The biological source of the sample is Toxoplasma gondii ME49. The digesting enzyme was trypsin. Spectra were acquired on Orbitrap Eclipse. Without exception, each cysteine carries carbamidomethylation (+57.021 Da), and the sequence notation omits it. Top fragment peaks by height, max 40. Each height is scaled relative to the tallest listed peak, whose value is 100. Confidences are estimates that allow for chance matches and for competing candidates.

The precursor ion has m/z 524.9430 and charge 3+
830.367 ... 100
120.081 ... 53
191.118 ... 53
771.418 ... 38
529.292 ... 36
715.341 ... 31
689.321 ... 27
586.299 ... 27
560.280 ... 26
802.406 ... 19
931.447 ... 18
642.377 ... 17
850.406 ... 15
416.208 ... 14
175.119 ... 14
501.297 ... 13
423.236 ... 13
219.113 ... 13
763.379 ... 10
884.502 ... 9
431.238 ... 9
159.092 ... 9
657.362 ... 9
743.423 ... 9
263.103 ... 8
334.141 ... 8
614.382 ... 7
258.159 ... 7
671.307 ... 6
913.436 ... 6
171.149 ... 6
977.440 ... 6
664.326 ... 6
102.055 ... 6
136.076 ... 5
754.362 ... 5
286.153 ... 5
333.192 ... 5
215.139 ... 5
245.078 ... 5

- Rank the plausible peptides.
  RMQLLELEEQQR (confident, 99%)

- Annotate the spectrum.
  102.06 E immonium, 175.12 y_1, 286.15 y_2-NH3, 416.21 b_3, 431.24 y_3, 501.30 a_4, 529.29 b_4, 560.28 y_4, 614.38 a_5, 642.38 b_5, 671.31 y_5-H2O, 689.32 y_5, 743.42 a_6, 771.42 b_6, 802.41 y_6, 884.50 b_7, 913.44 y_7-H2O, 931.45 y_7
Probably mixed in: AFDEYTFR, charge 2, m/z 524.74; its peaks: 219.11 b_2, 334.14 b_3, 423.24 y_3, 586.30 y_4, 715.34 y_5, 830.37 y_6, 977.44 y_7